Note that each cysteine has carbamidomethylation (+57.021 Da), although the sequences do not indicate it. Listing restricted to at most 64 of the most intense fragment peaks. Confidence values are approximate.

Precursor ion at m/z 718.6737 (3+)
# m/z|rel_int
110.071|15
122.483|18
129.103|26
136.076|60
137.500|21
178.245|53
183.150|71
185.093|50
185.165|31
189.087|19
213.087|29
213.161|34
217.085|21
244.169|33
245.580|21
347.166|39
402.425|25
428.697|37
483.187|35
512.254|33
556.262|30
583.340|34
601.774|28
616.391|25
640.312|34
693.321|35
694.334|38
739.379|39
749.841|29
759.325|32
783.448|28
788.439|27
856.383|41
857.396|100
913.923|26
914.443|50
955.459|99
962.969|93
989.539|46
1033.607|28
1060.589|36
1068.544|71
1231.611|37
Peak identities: y4 = 512.25 | y5 = 640.31 | y6 = 739.38 | y8 = 955.46 | y9 = 1068.54 | y10 = 1231.61 | y14²⁺ = 857.40 | y1-H2O = 129.10 | b2-H2O = 213.09 | SEEH internal = 483.19 | PLSEE internal = 556.26 | PLSEEH internal = 693.32 | Imm-H = 110.07 | Imm-Y = 136.08
Candidate: ETPLSEEHYITDVQFSMK
Match confidence: probable
Chemical formula: C95H144N22O33S | Monoisotopic mass: 2152.9987 Da | Precursor error: +0.3 ppm | Share of listed intensity explained: 38% | Cleavages seen: 7 of 17 | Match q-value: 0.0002 | Observed mass: 2152.999 Da

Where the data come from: Sample source (organism): Caenorhabditis elegans. The proteins had been digested by trypsin. The spectra come from Orbitrap Fusion Lumos, and fragmentation was by HCD.